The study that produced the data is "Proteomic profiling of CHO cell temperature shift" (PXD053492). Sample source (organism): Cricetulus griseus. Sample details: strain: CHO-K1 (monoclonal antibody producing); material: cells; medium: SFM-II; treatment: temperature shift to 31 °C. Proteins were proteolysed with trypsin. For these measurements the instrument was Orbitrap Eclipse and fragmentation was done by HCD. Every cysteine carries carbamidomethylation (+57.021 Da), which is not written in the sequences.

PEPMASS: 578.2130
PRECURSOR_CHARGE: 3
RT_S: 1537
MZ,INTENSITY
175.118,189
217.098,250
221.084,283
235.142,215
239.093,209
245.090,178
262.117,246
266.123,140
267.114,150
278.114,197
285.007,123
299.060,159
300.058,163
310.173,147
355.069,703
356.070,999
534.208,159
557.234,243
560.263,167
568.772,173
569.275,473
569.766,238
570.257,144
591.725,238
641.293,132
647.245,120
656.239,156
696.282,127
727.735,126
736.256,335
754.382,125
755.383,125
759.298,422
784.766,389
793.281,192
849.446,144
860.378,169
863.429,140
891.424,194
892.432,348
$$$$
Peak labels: b2-NH3+ at 245.090, b2+ at 262.117, y2+ at 310.173, y9++ at 534.208, y4+ at 557.234, y10++ at 591.725, y11-H2O++ at 647.245, y11++ at 656.239, y12-NH3++ at 727.735, y12++ at 736.256, y6+ at 759.298, b13-H2O++ at 784.766, y13++ at 793.281
Suggested sequence: FNCEDNGHSDSCYK (firm)
Elemental formula: C69H97N21O28S2 | Explained intensity: 31% | Backbone bonds with an ion: 8 of 13 | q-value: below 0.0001 | Source protein: Cytochrome c oxidase assembly factor 7 (LOC100756398, G3GW05) | Position in protein: 60-73 | Measured neutral mass: 1731.617 Da | Stretches of unproven order: N6-H8, S9-D10, S11-C12, Y13-K14